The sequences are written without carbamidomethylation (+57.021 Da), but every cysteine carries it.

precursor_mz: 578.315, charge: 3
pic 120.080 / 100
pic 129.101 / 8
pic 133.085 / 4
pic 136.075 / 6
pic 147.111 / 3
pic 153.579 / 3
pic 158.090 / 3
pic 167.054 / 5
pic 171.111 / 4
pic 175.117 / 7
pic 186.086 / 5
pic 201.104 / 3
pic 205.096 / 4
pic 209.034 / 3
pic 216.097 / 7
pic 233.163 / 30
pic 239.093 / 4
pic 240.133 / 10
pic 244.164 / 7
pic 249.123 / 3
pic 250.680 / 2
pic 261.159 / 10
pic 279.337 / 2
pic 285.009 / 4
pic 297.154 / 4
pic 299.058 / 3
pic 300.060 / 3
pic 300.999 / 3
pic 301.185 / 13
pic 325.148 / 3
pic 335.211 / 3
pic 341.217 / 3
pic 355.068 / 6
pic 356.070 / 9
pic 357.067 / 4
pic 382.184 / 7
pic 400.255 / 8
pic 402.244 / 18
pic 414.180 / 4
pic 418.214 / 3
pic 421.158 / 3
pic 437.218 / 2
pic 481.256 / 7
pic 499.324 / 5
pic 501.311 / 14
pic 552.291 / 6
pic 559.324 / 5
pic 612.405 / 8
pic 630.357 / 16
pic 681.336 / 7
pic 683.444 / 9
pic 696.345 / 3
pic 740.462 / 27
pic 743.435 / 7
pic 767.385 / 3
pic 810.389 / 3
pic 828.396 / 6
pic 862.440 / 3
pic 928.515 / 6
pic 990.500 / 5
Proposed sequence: KSFTLPMGQLEVGGLR (confidence 90%)
Modified residues: none | Molecular formula: C77H129N21O22S | Monoisotopic mass: 1731.9342 Da | Share of listed intensity explained: 43% | Backbone bonds with an ion: 7 of 15 | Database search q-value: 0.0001 | Order taken from the database: K1-M7, G13-L15
Interpreted peaks:
| m/z | ion |
|---|---|
| 120.08 | imm(F) |
| 158.09 | y1-NH3+ |
| 171.11 | internal GL |
| 175.12 | y1+ |
| 186.09 | internal GQ |
| 249.12 | internal FT |
| 402.24 | y4+ |
| 414.18 | internal PMGQ |
| 501.31 | y5+ |
| 552.29 | b10++ |
| 559.32 | b5-H2O+ |
| 630.36 | y6+ |
| 743.44 | y7+ |
| 862.44 | b8+ |
| 928.52 | y9+ |
| 990.50 | b9+ |

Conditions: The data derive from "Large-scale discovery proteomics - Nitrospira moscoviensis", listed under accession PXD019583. Sample species: Nitrospira moscoviensis. Sample conditions: run type: fraction series; strain: M-1; genome: NZ_CP011801.1; material: cells; medium: NOB mineral salts medium with nitrite; setting: membrane bioreactor, steady state; extract: soluble protein fraction, high pH reversed-phase fractionated; fraction: high pH fraction 7. For digestion, trypsin was used. Instrument for these spectra: Q Exactive.